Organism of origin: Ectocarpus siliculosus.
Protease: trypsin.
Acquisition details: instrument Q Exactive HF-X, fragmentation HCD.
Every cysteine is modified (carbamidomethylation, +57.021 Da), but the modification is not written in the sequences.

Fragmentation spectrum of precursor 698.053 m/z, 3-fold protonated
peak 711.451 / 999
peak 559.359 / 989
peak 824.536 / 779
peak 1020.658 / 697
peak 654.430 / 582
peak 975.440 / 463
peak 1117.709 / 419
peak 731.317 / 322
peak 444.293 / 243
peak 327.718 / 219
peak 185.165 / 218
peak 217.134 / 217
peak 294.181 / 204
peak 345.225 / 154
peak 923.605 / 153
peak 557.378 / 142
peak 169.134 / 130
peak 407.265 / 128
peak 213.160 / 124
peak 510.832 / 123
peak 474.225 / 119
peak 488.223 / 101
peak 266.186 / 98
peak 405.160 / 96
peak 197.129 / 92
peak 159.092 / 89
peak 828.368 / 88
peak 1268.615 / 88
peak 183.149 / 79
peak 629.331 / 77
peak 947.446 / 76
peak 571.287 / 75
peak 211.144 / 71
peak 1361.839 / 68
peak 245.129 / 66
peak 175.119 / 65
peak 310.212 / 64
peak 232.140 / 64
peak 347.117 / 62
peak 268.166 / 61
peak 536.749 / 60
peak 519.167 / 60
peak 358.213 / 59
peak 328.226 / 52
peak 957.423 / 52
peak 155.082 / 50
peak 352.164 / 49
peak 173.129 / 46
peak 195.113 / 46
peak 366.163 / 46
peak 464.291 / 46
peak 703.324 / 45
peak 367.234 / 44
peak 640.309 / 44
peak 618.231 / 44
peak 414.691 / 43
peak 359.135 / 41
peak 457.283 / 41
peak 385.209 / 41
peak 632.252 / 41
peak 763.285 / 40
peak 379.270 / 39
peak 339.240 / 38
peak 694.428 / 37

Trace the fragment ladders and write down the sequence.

Neutral mass 2091.137 Da (precursor m/z 698.053, 3+).

Here is the y series, read from the C-terminus and starting from water plus a proton (19.018):
y1 175.119: +156.101 = R
y2 232.140: +57.021 = G
y3 345.225: +113.085 = L/I
y4 444.293: +99.068 = V
y5 557.378: +113.085 = L/I
y6 654.430: +97.052 = P
y7 711.451: +57.021 = G
y8 824.536: +113.085 = L/I
y9 923.605: +99.069 = V
y10 1020.658: +97.053 = P
y11 1117.709: +97.051 = P
y13 1361.839: +244.130 = perhaps F + P, or L/I + M (order unknown)
Step from the last y ion to MH+: 730.31 = an unassigned stretch

Starting from a proton (1.007), the b series reads from the N-terminus:
b2 213.160: +212.153 = perhaps L/I + V (order unknown)
b4 385.209: +172.049 = perhaps D + G (order unknown)
b5 571.287: +186.078 = W
b6 731.317: +160.030 = C(+57.02)
b7 828.368: +97.051 = P
b8 975.440: +147.072 = F
b? 1268.615: +293.175 = perhaps H + R (order unknown)

Partial sequence: <gap 212.153><gap 172.049>WCPFPPVLGPLVLGR. Each L may be isoleucine.

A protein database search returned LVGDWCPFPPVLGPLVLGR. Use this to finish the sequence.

LV weighs 212.152, for the gap of 212.153.
GD weighs 172.048, for the gap of 172.049.
The whole peptide comes to 2091.134 Da, against 2091.137 measured.

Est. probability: 99%
Ion assignments: {"711.451": "y7", "559.359": "y11++", "824.536": "y8", "1020.658": "y10", "654.430": "y6", "975.440": "b8", "1117.709": "y11", "731.317": "b6", "444.293": "y4", "327.718": "y6++", "185.165": "a2", "217.134": "int. PF-CO", "294.181": "int. PPV", "345.225": "y3", "923.605": "y9", "557.378": "y5", "169.134": "int. PV-CO", "407.265": "int. PPVL", "213.160": "b2", "510.832": "y10++", "405.160": "int. CPF", "197.129": "int. PV", "159.092": "imm(W)", "828.368": "b7", "1268.615": "b11", "183.149": "int. PL-CO", "947.446": "a8", "571.287": "b5", "211.144": "int. PL", "1361.839": "y13", "245.129": "int. PF", "175.119": "y1", "310.212": "int. PVL", "232.140": "y2", "347.117": "int. WC", "268.166": "int. LGP", "519.167": "int. GDWC", "957.423": "b8-H2O", "155.082": "int. GP", "195.113": "int. PP", "703.324": "a6", "367.234": "int. PVLG", "359.135": "int. GDW", "385.209": "b4", "694.428": "y7-NH3"}